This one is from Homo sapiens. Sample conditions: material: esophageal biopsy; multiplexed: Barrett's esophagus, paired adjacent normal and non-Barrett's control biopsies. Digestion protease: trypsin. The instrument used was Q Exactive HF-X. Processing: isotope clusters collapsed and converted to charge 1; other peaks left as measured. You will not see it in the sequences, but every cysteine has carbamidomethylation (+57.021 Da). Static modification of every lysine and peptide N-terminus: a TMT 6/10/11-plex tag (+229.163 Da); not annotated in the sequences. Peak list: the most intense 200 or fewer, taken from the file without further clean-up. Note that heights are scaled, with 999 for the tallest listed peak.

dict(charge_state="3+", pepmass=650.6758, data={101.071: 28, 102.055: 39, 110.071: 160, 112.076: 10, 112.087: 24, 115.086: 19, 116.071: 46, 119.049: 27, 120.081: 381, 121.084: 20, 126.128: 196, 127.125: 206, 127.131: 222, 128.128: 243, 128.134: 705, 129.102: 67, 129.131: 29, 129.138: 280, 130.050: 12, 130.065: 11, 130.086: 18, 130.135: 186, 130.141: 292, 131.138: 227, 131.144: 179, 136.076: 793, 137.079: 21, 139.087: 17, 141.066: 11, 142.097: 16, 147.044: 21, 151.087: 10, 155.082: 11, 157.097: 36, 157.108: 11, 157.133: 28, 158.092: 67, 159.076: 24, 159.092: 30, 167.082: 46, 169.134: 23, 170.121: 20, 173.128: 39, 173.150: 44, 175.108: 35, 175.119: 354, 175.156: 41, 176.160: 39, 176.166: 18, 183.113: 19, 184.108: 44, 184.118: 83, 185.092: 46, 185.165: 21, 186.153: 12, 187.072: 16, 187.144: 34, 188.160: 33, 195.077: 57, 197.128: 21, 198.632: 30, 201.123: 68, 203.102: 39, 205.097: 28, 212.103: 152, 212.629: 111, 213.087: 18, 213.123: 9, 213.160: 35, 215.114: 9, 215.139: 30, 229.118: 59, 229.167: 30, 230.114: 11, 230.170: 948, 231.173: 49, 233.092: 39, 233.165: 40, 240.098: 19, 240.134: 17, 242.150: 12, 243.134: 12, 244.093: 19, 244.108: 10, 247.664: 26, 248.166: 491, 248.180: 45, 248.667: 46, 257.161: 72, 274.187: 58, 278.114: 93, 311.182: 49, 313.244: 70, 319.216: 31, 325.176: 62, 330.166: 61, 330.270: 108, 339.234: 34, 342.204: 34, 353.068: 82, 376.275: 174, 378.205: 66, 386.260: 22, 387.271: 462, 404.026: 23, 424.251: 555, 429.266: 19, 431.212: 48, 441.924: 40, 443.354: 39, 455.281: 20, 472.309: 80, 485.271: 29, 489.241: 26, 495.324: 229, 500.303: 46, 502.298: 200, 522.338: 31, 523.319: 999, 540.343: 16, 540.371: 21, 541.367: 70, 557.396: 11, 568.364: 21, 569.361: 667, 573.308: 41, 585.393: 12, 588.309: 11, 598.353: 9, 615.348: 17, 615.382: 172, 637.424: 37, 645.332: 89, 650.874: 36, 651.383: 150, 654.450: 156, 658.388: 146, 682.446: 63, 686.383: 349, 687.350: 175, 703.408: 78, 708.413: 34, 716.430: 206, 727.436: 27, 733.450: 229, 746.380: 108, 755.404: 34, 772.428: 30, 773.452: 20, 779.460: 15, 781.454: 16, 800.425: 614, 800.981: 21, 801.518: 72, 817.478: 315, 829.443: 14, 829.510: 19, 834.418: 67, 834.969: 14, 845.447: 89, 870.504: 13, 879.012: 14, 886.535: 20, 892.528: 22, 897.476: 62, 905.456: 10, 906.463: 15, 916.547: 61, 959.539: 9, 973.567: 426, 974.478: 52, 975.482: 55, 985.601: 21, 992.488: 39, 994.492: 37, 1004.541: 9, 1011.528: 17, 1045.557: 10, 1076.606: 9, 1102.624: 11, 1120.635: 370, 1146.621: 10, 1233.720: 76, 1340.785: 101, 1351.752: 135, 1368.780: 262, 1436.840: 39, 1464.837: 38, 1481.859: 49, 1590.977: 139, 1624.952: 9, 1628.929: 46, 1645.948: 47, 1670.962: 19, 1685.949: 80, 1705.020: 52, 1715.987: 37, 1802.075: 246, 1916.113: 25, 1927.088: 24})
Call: LDDNFASIVTGVEQGR
Probability correct: 0.80
Runners-up: none found
Observed mass: 1949.006 Da
Fragment matches: y1 175.119; y4 489.241; y5 588.309; y6 645.332; y7 746.380; y8 845.447; y10 1045.557; b3 573.308; b4 687.350; b5 834.418; b6 905.456; b7 992.488; y1-H2O 157.108; y1-NH3 158.092; y2-NH3 215.114; b7-H2O 974.478; Imm-Q 101.071; Imm-E 102.055; Imm-R-NH3 112.087; Imm-F 120.081; intact tag 230.170; reporter ion 126.128; reporter ion 127.125; reporter ion 127.131; reporter ion 128.128; reporter ion 128.134; reporter ion 129.131; reporter ion 129.138; reporter ion 130.135; reporter ion 130.141; reporter ion 131.138; reporter ion 131.144; Imm-F M+1 121.084; intact tag M+1 231.173; b7-H2O M+1 975.482